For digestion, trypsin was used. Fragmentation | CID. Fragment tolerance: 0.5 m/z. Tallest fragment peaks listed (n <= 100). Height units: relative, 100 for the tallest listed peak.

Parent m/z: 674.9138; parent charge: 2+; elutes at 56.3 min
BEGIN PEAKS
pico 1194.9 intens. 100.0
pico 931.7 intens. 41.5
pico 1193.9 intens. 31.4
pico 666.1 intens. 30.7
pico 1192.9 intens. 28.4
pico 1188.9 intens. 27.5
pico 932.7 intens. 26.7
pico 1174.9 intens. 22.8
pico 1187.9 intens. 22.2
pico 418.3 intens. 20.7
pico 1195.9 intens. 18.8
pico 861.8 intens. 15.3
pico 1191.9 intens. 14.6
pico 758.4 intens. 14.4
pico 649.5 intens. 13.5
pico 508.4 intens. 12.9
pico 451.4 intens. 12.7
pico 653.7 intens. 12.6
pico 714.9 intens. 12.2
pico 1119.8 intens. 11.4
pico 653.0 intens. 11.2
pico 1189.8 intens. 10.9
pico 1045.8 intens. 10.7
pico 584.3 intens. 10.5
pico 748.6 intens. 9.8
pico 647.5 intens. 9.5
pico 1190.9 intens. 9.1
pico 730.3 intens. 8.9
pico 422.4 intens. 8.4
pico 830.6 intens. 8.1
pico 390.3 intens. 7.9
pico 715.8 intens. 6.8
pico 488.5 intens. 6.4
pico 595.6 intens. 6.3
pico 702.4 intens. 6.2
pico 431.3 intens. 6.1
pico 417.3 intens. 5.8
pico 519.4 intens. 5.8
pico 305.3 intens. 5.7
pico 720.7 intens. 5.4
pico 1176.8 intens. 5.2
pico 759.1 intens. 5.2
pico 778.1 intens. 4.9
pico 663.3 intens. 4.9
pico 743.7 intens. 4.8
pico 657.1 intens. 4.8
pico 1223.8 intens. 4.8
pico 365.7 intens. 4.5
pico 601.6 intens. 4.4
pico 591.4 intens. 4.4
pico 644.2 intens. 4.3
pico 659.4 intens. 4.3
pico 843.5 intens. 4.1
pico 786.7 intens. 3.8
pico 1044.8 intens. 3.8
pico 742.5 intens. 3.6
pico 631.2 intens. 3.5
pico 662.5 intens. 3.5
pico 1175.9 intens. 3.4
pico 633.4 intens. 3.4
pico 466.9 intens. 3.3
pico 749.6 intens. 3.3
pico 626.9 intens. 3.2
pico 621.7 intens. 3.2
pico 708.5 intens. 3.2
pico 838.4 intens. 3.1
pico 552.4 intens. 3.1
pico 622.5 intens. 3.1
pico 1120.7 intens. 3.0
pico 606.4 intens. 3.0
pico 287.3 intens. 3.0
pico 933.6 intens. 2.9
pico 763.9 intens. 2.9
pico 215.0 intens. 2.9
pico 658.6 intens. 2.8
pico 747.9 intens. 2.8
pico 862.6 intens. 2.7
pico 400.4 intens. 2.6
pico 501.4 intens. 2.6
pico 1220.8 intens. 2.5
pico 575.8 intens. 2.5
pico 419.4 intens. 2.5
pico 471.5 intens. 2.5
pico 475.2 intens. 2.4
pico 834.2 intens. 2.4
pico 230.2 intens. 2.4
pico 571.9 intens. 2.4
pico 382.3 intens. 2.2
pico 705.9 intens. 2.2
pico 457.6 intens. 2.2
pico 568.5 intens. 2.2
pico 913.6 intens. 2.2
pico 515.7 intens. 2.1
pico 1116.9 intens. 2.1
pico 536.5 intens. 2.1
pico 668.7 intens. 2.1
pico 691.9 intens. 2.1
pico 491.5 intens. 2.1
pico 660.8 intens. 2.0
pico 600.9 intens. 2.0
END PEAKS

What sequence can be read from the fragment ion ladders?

The precursor m/z of 674.9138 at charge 2+ translates to a neutral mass of 1347.813 Da.

Here is the y series, read from the C-terminus and starting from water plus a proton (19.018):
y(n) 417.3: +398.3 = a stretch of undetermined residues
y(n) 488.5: +71.2 = A
y(n) 601.6: +113.1 = L/I
y(n) 830.6: +229.0 = a gap consistent with D + N, or Q + T
y(n) 931.7: +101.1 = T
How far from the last y ion to MH+? 417.1 = L/I with the terminal +304.21

From a start of one proton (1.007), the b ions read from the N-terminal end:
b1 418.3: +417.3 = L/I with the terminal +304.21
b2 519.4: +101.1 = T
b3 647.5: +128.1 = Q
b4 748.6: +101.1 = T
b5 861.8: +113.2 = L/I
b6 932.7: +70.9 = A
b7 1045.8: +113.1 = L/I
b8 1174.9: +129.1 = E
Whole peptide (MH+, less water) minus the last b ion: 155.9 = R

This spectrum was matched to (tmtpro)-LTQTLAIER, which has a computed mass of 1347.805 Da. The ladders do not distinguish L from I.

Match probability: 0.99
Fragment assignments: 417.3 y3 +IER, 488.5 y4 +A, 601.6 y5 +L, 830.6 y7 +QT, 931.7 y8 +T, 418.3 b1 +(tmtpro)-L, 519.4 b2 +T, 647.5 b3 +Q, 748.6 b4 +T, 861.8 b5 +L, 932.7 b6 +A, 1045.8 b7 +I, 1174.9 b8 +E, 287.3 y2-NH3, 400.4 y3-NH3, 913.6 y8-H2O, 501.4 b2-H2O, 491.5 a2, 666.1 p-H2O 2+, 419.4 b1 13C, 749.6 b4 13C, 933.6 b6 13C, 1175.9 b8 13C